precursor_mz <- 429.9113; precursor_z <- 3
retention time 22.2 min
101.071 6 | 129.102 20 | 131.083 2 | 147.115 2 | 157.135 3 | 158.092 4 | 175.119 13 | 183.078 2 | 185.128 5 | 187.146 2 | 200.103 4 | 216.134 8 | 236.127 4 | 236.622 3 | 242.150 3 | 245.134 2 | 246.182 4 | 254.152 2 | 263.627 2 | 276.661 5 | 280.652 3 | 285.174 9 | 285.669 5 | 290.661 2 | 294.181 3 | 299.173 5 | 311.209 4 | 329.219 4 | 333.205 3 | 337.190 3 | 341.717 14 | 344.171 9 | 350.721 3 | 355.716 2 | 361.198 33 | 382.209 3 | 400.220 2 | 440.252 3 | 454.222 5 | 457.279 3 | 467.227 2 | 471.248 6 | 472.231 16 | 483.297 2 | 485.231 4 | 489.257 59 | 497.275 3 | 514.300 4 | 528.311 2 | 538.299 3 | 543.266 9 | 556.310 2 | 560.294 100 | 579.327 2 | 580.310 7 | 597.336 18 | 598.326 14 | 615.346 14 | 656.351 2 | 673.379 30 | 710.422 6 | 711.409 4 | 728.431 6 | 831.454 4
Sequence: SKIQGTLAQWR
Estimated probability: 0.95
Cleavages seen: 9 of 10 | From protein: Glutamyl-tRNA(Gln) amidotransferase subunit A (gatA, B2UMP4) | Protein positions: 2-12 | Protein's organism: Akkermansia muciniphila | Precursor neutral mass: 1286.712 Da | Order not shown by the fragments: S1-K2
Interpreted peaks:
101.071 6 [imm. Q] | 129.102 20 [none] | 131.083 2 [none] | 147.115 2 [none] | 157.135 3 [LA-28 internal] | 158.092 4 [y1-17] | 175.119 13 [y1] | 183.078 2 [none] | 185.128 5 [LA internal] | 187.146 2 [none] | 200.103 4 [AQ internal] | 216.134 8 [b2] | 236.127 4 [none] | 236.622 3 [y3-17^2] | 242.150 3 [IQ internal] | 245.134 2 [y3^2] | 246.182 4 [none] | 254.152 2 [none] | 263.627 2 [none] | 276.661 5 [none] | 280.652 3 [y4^2] | 285.174 9 [none] | 285.669 5 [none] | 290.661 2 [none] | 294.181 3 [none] | 299.173 5 [b6-18^2] | 311.209 4 [b3-18] | 329.219 4 [b3] | 333.205 3 [none] | 337.190 3 [y5^2] | 341.717 14 [none] | 344.171 9 [y2-17] | 350.721 3 [none] | 355.716 2 [b7-18^2] | 361.198 33 [y2] | 382.209 3 [none] | 400.220 2 [IQGT internal] | 440.252 3 [b4-17] | 454.222 5 [none] | 457.279 3 [b4] | 467.227 2 [none] | 471.248 6 [y8-18^2] | 472.231 16 [y3-17] | 483.297 2 [none] | 485.231 4 [none] | 489.257 59 [y3] | 497.275 3 [b5-17] | 514.300 4 [b5] | 528.311 2 [none] | 538.299 3 [none] | 543.266 9 [y4-17] | 556.310 2 [none] | 560.294 100 [y4] | 579.327 2 [none] | 580.310 7 [none] | 597.336 18 [b6-18] | 598.326 14 [b6-17] | 615.346 14 [b6] | 656.351 2 [y5-17] | 673.379 30 [y5] | 710.422 6 [b7-18] | 711.409 4 [b7-17] | 728.431 6 [b7] | 831.454 4 [y7]

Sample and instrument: The sample was taken from Akkermansia muciniphila ATCC BAA-835. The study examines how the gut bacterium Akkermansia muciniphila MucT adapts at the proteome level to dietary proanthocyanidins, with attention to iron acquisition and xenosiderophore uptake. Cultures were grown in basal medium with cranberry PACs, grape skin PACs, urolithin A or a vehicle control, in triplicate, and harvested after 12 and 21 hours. The sample: strain: MucT (ATCC BAA-835); material: cells; medium: basal medium; treatment: vehicle control; time: 21 h. Digestion protease: trypsin. Spectra were acquired by HCD fragmentation; the instrument was Orbitrap Exploris 480.